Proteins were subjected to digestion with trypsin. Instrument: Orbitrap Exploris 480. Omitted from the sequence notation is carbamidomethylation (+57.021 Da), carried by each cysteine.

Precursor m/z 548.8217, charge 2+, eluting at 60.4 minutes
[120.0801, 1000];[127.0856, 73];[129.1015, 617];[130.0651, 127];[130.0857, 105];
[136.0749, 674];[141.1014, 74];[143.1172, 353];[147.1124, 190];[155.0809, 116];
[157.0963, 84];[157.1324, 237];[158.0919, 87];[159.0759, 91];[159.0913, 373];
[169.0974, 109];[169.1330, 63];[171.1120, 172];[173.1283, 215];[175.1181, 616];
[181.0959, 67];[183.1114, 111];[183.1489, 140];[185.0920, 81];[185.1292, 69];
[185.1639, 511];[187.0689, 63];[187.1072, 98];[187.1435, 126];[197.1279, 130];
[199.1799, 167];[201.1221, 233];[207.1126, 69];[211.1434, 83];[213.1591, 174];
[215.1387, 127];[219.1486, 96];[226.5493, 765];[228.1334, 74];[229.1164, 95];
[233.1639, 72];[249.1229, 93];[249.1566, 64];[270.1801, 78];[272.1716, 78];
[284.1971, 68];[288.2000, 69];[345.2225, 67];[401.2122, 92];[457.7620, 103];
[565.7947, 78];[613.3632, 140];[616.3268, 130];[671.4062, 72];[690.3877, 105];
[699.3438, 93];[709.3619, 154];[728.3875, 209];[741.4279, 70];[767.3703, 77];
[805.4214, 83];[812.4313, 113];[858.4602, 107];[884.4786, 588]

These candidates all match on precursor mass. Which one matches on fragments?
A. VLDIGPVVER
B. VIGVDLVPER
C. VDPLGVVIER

VIGVDLVPER, option B. Number of matched b and y ions: 3 for A, 7 for B and 1 for C.

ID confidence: 99%
Matched peaks:
y1: 175.1181
y8: 884.4786
a2: 185.1639
y6: 728.3875
b2: 213.1591
y5: 613.3632
y3: 401.2122
y1-NH3: 158.0919
b3: 270.1801